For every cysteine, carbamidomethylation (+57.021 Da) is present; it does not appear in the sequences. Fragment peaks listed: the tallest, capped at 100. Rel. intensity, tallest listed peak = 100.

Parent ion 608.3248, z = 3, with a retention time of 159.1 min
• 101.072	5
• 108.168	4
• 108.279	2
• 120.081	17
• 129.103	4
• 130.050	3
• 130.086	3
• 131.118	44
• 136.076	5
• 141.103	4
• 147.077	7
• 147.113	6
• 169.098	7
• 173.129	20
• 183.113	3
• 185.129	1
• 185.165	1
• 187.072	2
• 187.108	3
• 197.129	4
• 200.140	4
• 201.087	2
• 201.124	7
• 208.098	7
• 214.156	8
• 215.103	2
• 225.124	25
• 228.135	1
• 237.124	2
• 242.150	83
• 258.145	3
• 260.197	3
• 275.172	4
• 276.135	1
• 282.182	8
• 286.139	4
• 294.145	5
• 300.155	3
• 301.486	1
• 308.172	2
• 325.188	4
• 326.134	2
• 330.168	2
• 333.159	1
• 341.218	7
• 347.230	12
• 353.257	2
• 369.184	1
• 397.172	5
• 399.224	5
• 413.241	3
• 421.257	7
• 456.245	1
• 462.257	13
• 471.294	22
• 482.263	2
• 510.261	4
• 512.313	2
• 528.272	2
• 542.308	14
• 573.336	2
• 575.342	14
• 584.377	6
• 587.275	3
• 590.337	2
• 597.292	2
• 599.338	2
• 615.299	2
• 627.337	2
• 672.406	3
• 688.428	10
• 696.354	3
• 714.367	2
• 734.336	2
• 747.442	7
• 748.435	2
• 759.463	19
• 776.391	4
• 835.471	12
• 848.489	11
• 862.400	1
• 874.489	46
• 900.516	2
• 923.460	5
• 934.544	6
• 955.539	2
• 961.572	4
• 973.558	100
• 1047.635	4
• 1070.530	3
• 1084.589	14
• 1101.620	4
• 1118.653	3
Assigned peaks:
| m/z | ion |
|---|---|
| 101.07 | Q immonium |
| 120.08 | F immonium |
| 129.10 | y1-H2O |
| 130.09 | y1-NH3 |
| 136.08 | Y immonium |
| 147.11 | y1 |
| 173.13 | a2 |
| 183.11 | b2-H2O |
| 201.12 | b2 |
| 258.15 | y2-NH3 |
| 275.17 | y2 |
| 330.17 | b3 |
| 471.29 | y4 |
| 584.38 | y5 |
| 734.34 | b7 |
| 747.44 | y6 |
| 848.49 | y7 |
| 862.40 | b8 |
| 961.57 | y8 |
Interpretation: SLEAEGFQITYLPVQK
Conf.: 0.99
Molecular formula: C84H131N19O26; Intensity explained: 18%; Observed mass: 1821.953 Da; Residues the ladder does not order: S1-L2, A4-F7, P13-V14

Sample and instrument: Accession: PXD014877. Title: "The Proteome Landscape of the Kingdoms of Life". Recorded for this sample: organism: Gallus gallus; fraction: high-pH fraction 7. The sample was digested using trypsin. Mass spectrometer: Q Exactive. Fragmentation method: HCD.